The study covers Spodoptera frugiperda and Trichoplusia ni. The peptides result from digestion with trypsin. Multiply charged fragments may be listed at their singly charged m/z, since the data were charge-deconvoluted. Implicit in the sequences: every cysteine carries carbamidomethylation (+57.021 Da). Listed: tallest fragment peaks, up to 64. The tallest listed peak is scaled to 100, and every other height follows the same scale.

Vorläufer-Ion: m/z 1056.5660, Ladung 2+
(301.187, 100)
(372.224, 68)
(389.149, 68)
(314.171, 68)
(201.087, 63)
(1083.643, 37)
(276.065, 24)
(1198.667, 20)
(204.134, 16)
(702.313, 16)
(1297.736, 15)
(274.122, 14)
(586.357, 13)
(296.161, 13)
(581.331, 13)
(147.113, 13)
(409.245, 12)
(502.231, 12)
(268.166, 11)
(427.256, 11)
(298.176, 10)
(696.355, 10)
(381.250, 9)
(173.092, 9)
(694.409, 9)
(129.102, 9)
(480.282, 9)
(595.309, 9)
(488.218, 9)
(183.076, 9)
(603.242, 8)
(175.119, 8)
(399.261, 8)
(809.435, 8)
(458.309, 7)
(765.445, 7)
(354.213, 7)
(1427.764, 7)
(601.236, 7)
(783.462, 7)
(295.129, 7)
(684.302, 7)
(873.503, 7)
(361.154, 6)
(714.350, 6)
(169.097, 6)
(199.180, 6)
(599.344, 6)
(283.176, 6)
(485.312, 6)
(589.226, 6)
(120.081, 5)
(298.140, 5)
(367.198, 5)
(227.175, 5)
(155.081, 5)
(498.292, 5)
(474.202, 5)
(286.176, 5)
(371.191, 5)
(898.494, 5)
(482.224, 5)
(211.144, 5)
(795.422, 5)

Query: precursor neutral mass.
2111.117 Da [(m/z − 1.00728) × 2].

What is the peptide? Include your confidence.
{"EAIICDIVDPLSSITIAPGK": "high"}

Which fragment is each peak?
[(129.102, "y1-H2O"), (147.113, "y1"), (155.081, "int PG"), (169.097, "int AP"), (173.092, "a2"), (183.076, "b2-H2O"), (199.180, "int II-CO"), (201.087, "b2"), (204.134, "y2"), (211.144, "int PL"), (227.175, "int II"), (274.122, "int IC"), (276.065, "int CD"), (283.176, "y3-H2O"), (286.176, "a3"), (296.161, "b3-H2O"), (298.176, "int PLS"), (301.187, "y3"), (314.171, "b3"), (354.213, "y4-H2O"), (372.224, "y4"), (389.149, "int ICD"), (399.261, "a4"), (409.245, "b4-H2O"), (427.256, "b4"), (485.312, "y5"), (488.218, "int CDIV"), (498.292, "int PLSSI"), (502.231, "int IICD"), (586.357, "y6"), (599.344, "int PLSSIT"), (684.302, "b6-H2O"), (702.313, "b6"), (873.503, "y9"), (1083.643, "y11"), (1198.667, "y12"), (1297.736, "y13")]

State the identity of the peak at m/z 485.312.
m/z 485.312 corresponds to y5, i.e. the last 5 residues (IAPGK), charge 1+.

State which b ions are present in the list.
b2, b3, b4 and b6.

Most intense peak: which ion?
The peak at m/z 301.187 is assigned to y3, which represents the last 3 residues (PGK), charge 1+.

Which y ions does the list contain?
y1, y2, y3, y4, y5, y6, y9, y11, y12 and y13.